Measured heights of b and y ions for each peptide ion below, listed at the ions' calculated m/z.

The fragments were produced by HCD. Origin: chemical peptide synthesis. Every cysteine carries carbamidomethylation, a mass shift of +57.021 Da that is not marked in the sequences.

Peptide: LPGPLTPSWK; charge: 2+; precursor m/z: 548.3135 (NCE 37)
<peaks>
147.113 = 16 (y1)
211.144 = 22 (b2)
268.166 = 10 (b3)
333.192 = 17 (y2)
365.218 = 10 (b4)
414.734 = 49 (y7 2+)
420.224 = 9 (y3)
443.245 = 4 (y8 2+)
491.771 = 51 (y9 2+)
517.277 = 100 (y4)
579.350 = 1 (b6)
618.325 = 43 (y5)
731.409 = 20 (y6)
763.435 = 2 (b8)
828.461 = 34 (y7)
885.483 = 82 (y8)
982.536 = 13 (y9)
</peaks>

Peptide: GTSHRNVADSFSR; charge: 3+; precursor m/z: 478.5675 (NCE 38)
<peaks>
159.076 = 16 (b2)
175.119 = 47 (y1)
262.151 = 16 (y2)
327.159 = 17 (b6 2+)
376.694 = 7 (b7 2+)
409.219 = 18 (y3)
496.251 = 100 (y4)
526.268 = 22 (y9 2+)
594.797 = 42 (y10 2+)
611.278 = 71 (y5)
638.313 = 74 (y11 2+)
653.311 = 21 (b6)
682.315 = 42 (y6)
752.380 = 7 (b7)
781.384 = 8 (y7)
895.427 = 14 (y8)
</peaks>

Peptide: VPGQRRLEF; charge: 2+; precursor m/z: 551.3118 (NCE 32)
<peaks>
166.086 = 16 (y1)
197.128 = 10 (b2)
347.709 = 26 (b6 2+)
453.251 = 15 (y7 2+)
468.772 = 100 (b8 2+)
501.778 = 82 (y8 2+)
564.314 = 8 (y4)
905.495 = 8 (y7)
</peaks>

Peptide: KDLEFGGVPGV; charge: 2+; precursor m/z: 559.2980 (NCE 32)
<peaks>
118.086 = 2 (y1)
175.108 = 3 (y2)
244.129 = 4 (b2)
272.160 = 100 (y3)
357.213 = 2 (b3)
371.229 = 1 (y4)
374.187 = 1 (b7 2+)
486.256 = 4 (b4)
633.324 = 3 (b5)
690.346 = 2 (b6)
747.367 = 11 (b7)
846.436 = 41 (b8)
1000.510 = 3 (b10)
</peaks>

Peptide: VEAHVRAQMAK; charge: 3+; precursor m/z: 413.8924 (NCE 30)
<peaks>
147.113 = 28 (y1)
218.150 = 19 (y2)
229.118 = 22 (b2)
300.155 = 1 (b3)
346.696 = 1 (b6 2+)
349.190 = 8 (y3)
352.697 = 3 (y6 2+)
402.231 = 12 (y7 2+)
437.214 = 3 (b4)
446.243 = 12 (b8 2+)
470.761 = 40 (y8 2+)
477.249 = 2 (y4)
506.279 = 100 (y9 2+)
511.764 = 6 (b9 2+)
536.283 = 1 (b5)
547.282 = 4 (b10 2+)
548.286 = 3 (y5)
570.801 = 93 (y10 2+)
704.387 = 10 (y6)
803.456 = 16 (y7)
891.480 = 3 (b8)
940.515 = 3 (y8)
1011.552 = 1 (y9)
</peaks>

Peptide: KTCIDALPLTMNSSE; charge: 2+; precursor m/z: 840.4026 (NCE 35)
<peaks>
148.060 = 25 (y1)
230.150 = 4 (b2)
235.092 = 36 (y2)
322.124 = 12 (y3)
390.181 = 5 (b3)
401.710 = 3 (b7 2+)
436.167 = 10 (y4)
450.236 = 12 (b8 2+)
503.265 = 11 (b4)
506.778 = 1 (b9 2+)
567.208 = 6 (y5)
618.292 = 17 (b5)
668.256 = 4 (y6)
689.329 = 29 (b6)
723.360 = 1 (b13 2+)
781.340 = 1 (y7)
802.413 = 100 (b7)
878.392 = 23 (y8)
899.466 = 6 (b8)
991.477 = 2 (y9)
1012.550 = 18 (b9)
1113.597 = 14 (b10)
1244.638 = 4 (b11)
1358.681 = 1 (b12)
</peaks>

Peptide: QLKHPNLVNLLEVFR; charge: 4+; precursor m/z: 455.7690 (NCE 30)
<peaks>
175.119 = 17 (y1)
242.150 = 3 (b2)
322.187 = 15 (y2)
359.703 = 3 (b6 2+)
416.245 = 9 (b7 2+)
421.256 = 29 (y3)
424.259 = 1 (b11 3+)
465.780 = 8 (b8 2+)
500.296 = 5 (b13 3+)
507.304 = 1 (b4)
522.801 = 29 (b9 2+)
550.298 = 100 (y4)
579.343 = 10 (b10 2+)
663.382 = 9 (y5)
930.552 = 1 (b8)
1044.595 = 2 (b9)
</peaks>

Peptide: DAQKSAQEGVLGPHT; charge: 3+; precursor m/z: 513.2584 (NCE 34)
<peaks>
120.066 = 65 (y1)
129.066 = 6 (y2 2+)
187.071 = 36 (b2)
257.124 = 36 (y2)
262.645 = 12 (y5 2+)
301.151 = 3 (b6 2+)
315.130 = 12 (b3)
354.177 = 37 (y3)
365.180 = 6 (b7 2+)
411.199 = 80 (y4)
429.701 = 7 (b8 2+)
443.225 = 6 (b4)
458.212 = 4 (b9 2+)
524.283 = 100 (y5)
601.294 = 20 (b6)
612.323 = 10 (y12 2+)
623.351 = 18 (y6)
676.352 = 8 (y13 2+)
680.373 = 38 (y7)
711.870 = 4 (y14 2+)
729.353 = 19 (b7)
809.415 = 14 (y8)
915.417 = 16 (b9)
1014.485 = 6 (b10)
1095.543 = 4 (y11)
</peaks>

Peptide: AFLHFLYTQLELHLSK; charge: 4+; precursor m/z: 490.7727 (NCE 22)
<peaks>
147.113 = 1 (y1)
219.113 = 15 (b2)
234.145 = 3 (y2)
299.190 = 5 (y5 2+)
347.229 = 3 (y3)
356.873 = 10 (y9 3+)
365.208 = 6 (b6 2+)
411.228 = 6 (y10 3+)
420.253 = 14 (y7 2+)
446.739 = 5 (b7 2+)
469.256 = 1 (b4)
484.282 = 17 (y8 2+)
484.288 = 17 (y4)
497.263 = 5 (b8 2+)
534.806 = 39 (y9 2+)
543.631 = 9 (y13 3+)
576.315 = 4 (b14 3+)
581.326 = 100 (y14 3+)
597.372 = 6 (y5)
616.338 = 25 (y10 2+)
617.835 = 2 (b10 2+)
630.349 = 36 (y15 3+)
672.880 = 3 (y11 2+)
726.414 = 10 (y6)
729.408 = 20 (b6)
746.414 = 11 (y12 2+)
814.943 = 3 (y13 2+)
839.499 = 10 (y7)
892.472 = 9 (b7)
</peaks>